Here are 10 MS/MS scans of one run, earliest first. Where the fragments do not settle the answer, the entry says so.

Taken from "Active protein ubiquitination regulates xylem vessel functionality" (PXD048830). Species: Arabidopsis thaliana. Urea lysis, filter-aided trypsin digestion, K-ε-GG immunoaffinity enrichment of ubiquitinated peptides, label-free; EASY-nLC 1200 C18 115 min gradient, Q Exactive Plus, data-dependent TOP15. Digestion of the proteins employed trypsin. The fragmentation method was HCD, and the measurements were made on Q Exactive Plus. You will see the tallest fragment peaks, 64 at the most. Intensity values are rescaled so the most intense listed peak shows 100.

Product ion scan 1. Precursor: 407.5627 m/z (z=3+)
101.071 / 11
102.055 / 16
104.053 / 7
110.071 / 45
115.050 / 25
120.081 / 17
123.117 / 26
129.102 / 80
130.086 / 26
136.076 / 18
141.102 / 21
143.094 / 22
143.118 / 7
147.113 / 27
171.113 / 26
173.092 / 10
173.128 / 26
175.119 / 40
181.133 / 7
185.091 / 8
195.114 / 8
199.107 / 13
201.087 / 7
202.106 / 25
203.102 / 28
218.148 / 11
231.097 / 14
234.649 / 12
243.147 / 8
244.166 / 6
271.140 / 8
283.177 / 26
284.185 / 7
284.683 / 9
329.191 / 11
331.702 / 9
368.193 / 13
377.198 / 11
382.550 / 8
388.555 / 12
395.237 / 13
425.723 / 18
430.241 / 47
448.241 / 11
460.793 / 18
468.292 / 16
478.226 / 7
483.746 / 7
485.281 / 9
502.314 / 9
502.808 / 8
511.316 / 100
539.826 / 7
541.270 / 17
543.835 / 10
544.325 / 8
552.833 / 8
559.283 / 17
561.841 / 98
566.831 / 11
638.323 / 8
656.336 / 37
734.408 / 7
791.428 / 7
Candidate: KK(gg)PPPETGPR
ID confidence: moderate
Next best: K(gg)KPPPETGPR - very weak
What each peak is for the first candidate:
102.055 → immonium E
175.119 → y1
234.649 → b3++
271.140 → y5-H2O++
283.177 → b4++
329.191 → y3
331.702 → b5++
368.193 → y7-H2O++
377.198 → y7++
425.723 → y8++
430.241 → y4
468.292 → b3
541.270 → y5-H2O
559.283 → y5
638.323 → y6-H2O
656.336 → y6

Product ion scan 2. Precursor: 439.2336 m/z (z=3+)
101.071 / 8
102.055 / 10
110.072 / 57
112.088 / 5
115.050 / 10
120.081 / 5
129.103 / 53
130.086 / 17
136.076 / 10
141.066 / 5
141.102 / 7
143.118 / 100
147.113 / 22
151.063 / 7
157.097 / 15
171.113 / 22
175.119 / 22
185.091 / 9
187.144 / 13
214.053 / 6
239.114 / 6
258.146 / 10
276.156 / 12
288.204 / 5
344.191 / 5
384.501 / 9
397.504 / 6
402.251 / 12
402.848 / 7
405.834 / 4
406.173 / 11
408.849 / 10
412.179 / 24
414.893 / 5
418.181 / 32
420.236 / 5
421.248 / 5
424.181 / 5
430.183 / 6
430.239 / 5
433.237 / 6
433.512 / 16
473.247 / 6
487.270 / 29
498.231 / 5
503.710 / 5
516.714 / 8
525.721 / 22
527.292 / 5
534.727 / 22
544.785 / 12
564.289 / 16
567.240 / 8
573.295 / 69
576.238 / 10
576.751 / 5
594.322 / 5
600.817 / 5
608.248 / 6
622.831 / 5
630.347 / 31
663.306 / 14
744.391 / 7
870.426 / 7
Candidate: AVGDTK(gg)PKEEK
ID confidence: moderate
Next best: AVGDTKPK(gg)EEK - very weak
What each peak is for the first candidate:
102.055 → immonium E
129.103 → y1-H2O
130.086 → y1-NH3
143.118 → a2
147.113 → y1
171.113 → b2
258.146 → y2-H2O
276.156 → y2
487.270 → y7++
544.785 → y8++
564.289 → y9-H2O++
573.295 → y9++
622.831 → y10++
630.347 → y5

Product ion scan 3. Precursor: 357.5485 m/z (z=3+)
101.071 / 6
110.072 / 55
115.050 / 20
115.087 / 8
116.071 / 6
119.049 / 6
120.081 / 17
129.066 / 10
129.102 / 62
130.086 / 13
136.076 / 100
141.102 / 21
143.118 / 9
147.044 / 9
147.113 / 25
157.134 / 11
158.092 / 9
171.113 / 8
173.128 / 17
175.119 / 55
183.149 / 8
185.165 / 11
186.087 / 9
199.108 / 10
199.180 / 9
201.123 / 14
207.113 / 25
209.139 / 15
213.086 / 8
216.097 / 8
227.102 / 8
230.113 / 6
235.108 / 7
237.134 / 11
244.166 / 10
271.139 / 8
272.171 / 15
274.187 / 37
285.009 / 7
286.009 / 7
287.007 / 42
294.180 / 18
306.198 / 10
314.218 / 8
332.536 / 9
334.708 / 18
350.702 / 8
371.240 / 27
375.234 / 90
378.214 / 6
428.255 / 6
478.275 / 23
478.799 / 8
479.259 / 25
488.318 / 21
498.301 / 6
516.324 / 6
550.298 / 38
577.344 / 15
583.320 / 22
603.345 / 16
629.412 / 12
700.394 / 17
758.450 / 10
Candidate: KK(gg)PDLTVR
ID confidence: strong
Next best: K(gg)KPDLTVR - very weak
Matched intensity: 26% | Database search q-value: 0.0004 | Order not fixed by the main ion series: K1-K2
What each peak is for the first candidate:
158.092 → y1-NH3
175.119 → y1
274.187 → y2
350.702 → y6++
371.240 → b2
375.234 → y3
488.318 → y4
583.320 → b4
603.345 → y5
700.394 → y6

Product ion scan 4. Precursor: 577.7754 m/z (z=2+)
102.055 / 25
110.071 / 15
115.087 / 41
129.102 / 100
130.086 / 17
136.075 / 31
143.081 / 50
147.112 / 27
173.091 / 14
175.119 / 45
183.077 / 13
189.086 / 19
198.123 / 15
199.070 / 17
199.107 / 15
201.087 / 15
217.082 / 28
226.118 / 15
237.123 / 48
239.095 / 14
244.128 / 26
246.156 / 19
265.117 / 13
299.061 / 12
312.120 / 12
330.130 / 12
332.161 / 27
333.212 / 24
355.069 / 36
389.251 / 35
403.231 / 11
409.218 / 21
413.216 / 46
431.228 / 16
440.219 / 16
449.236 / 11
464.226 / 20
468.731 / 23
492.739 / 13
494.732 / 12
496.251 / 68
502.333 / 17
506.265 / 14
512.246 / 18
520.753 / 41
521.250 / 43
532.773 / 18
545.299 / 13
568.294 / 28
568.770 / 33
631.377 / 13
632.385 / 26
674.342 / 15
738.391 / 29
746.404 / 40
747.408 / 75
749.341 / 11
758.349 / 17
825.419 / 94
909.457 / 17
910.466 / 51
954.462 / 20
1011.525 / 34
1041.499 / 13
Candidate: (ac)-ASESK(gg)SYAR
ID confidence: very strong
Matched intensity: 35% | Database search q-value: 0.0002 | Order not fixed by the main ion series: none
What each peak is:
102.055 → immonium E
136.075 → immonium Y
173.091 → a2
175.119 → y1
183.077 → b2-H2O
201.087 → b2
246.156 → y2
312.120 → b3-H2O
330.130 → b3
409.218 → y3
413.216 → y6++
468.731 → y7-H2O++
496.251 → y4
512.246 → y8-H2O++
521.250 → y8++
568.770 → prec-H2O++
738.391 → y5
825.419 → y6
954.462 → y7
1041.499 → y8

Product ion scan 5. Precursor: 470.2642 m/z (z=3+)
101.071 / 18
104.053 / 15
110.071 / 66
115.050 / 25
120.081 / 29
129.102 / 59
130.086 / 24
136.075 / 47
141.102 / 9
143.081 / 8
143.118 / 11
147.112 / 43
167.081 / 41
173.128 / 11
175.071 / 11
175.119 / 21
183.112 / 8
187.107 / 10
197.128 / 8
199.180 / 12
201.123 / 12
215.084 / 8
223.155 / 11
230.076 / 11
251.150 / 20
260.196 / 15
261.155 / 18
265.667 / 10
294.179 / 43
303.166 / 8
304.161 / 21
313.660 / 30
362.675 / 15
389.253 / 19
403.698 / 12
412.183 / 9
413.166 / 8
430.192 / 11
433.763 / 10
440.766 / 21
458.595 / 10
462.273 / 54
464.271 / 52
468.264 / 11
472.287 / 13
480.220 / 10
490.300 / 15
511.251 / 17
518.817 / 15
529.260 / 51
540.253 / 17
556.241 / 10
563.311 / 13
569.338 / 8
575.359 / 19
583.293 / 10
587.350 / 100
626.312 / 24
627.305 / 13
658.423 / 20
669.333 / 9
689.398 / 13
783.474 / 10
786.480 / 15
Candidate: QTEAVPPVPTK(gg)K
ID confidence: very strong
Matched intensity: 37% | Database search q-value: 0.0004 | Order not fixed by the main ion series: Q1-A4, P7-V8
What each peak is:
101.071 → a1
129.102 → y1-H2O
130.086 → y1-NH3
147.112 → y1
294.179 → y4++
389.253 → y2
412.183 → b4-H2O
413.166 → b4-NH3
430.192 → b4
440.766 → y7++
472.287 → y3-H2O
490.300 → y3
511.251 → b5-H2O
529.260 → b5
569.338 → y4-H2O
587.350 → y4
626.312 → b6
783.474 → y6

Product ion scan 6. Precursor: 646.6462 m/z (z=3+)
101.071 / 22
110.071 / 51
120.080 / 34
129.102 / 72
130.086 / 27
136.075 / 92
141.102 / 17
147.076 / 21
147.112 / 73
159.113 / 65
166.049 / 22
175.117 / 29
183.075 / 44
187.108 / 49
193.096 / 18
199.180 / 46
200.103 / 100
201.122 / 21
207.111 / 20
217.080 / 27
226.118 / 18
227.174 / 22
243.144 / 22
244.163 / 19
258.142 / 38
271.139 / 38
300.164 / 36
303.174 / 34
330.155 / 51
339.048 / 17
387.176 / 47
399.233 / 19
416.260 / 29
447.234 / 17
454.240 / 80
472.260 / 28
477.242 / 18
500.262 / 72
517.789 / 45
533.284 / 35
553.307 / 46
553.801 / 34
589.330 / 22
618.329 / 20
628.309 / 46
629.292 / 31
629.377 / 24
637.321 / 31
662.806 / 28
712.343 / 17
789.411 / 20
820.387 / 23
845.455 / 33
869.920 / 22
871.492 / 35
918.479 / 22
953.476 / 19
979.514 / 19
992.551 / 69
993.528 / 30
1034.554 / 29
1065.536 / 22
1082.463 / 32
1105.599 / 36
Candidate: AQVSEVK(gg)GVM(ox)M(ox)ENIEK
ID confidence: strong
Matched intensity: 21% | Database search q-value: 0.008 | Order not fixed by the main ion series: A1-Q2, S4-E5, K7-E15
What each peak is:
101.071 → immonium Q
129.102 → y1-H2O
130.086 → y1-NH3
147.112 → y1
183.075 → b2-NH3
200.103 → b2
258.142 → y2-H2O
662.806 → y10++
712.343 → y11++
820.387 → y13++
869.920 → y14++

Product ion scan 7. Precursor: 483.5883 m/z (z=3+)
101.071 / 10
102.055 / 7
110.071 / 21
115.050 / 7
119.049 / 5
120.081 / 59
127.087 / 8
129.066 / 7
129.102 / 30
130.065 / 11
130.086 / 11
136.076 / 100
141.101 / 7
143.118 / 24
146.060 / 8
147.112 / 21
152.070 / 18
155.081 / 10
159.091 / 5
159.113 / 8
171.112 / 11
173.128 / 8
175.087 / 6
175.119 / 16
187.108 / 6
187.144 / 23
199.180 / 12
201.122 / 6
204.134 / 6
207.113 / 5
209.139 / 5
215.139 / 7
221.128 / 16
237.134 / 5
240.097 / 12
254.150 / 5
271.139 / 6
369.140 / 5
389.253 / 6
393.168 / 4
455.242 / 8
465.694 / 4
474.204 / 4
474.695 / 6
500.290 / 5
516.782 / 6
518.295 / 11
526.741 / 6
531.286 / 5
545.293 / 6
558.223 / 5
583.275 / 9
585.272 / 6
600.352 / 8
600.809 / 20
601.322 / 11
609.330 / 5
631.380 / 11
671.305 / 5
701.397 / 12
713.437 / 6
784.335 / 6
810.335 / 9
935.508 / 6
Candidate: AVIIK(gg)SFDDGNR
ID confidence: strong
Matched intensity: 18% | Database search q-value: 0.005 | Order not fixed by the main ion series: A1-V2, S6-N11
What each peak is:
120.081 → immonium F
143.118 → a2
171.112 → b2
175.119 → y1
526.741 → y8++
558.223 → y5-H2O
810.335 → y7

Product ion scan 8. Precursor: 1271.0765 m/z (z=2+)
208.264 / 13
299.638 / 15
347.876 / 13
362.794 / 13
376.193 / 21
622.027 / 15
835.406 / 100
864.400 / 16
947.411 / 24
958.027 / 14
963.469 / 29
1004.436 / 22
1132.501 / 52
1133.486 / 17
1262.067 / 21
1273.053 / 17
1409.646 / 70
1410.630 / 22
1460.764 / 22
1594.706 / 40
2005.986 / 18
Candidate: AGGEFGGEK(gg)GGAPADYQPSFQGSGR
ID confidence: strong
Matched intensity: 66% | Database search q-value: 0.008 | Order not fixed by the main ion series: A1-K9, G11-A12, P13-Y16, P18-Q21, G22-R25
What each peak is:
376.193 → y4
835.406 → y8
947.411 → b9
963.469 → y9
1004.436 → b10
1132.501 → b12
1262.067 → prec-H2O++
1409.646 → y13
1594.706 → y16

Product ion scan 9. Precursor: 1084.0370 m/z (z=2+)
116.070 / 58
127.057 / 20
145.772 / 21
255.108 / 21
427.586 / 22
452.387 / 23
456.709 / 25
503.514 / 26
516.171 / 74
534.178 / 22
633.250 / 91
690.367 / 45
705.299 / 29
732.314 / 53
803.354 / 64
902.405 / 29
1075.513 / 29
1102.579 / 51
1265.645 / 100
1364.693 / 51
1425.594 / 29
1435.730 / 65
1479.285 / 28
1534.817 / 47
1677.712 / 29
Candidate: (ac)-M(ox)EGTGVVAVYGNGAITEAK(gg)K
ID confidence: strong
Matched intensity: 69% | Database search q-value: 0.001 | Order not fixed by the main ion series: M1-G5, G11-I15, T16-K20
What each peak is:
516.171 → b5-H2O
534.178 → b5
633.250 → b6
690.367 → y5
732.314 → b7
803.354 → b8
902.405 → b9
1075.513 → prec-NH3++
1102.579 → y10
1265.645 → y11
1364.693 → y12
1435.730 → y13
1534.817 → y14

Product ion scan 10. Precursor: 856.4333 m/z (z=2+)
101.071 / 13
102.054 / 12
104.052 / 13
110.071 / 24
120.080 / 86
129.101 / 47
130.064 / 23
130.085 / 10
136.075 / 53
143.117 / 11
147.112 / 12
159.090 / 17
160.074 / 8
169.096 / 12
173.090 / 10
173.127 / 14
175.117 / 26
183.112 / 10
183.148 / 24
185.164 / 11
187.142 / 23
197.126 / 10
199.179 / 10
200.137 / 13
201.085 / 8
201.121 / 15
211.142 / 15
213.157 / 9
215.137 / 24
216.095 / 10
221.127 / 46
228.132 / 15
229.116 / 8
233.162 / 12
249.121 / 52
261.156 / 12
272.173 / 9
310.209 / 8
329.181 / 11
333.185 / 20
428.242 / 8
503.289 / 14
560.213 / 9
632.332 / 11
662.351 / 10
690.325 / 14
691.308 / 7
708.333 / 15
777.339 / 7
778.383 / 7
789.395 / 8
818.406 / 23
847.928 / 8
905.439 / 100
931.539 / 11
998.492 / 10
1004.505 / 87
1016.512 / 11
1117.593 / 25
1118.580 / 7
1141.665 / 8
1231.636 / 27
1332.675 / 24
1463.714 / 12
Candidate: TFMTNLVSWEAVSAR
ID confidence: strong
Matched intensity: 59% | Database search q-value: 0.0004 | Order not fixed by the main ion series: T1-F2, A11-V12, S13-A14
What each peak is:
102.054 → immonium E
104.052 → immonium M
120.080 → immonium F
159.090 → immonium W
173.090 → int(EA-CO)
175.117 → y1
185.164 → int(LV-CO)
200.137 → int(NL-CO)
201.085 → int(EA)
213.157 → int(LV)
216.095 → int(TN)
221.127 → a2
228.132 → int(NL)
249.121 → b2
329.181 → int(TNL)
333.185 → y3
503.289 → y5
632.332 → y6
690.325 → b6-H2O
691.308 → b6-NH3
708.333 → b6
789.395 → b7-H2O
818.406 → y7
905.439 → y8
1004.505 → y9
1117.593 → y10
1231.636 → y11
1332.675 → y12
1463.714 → y13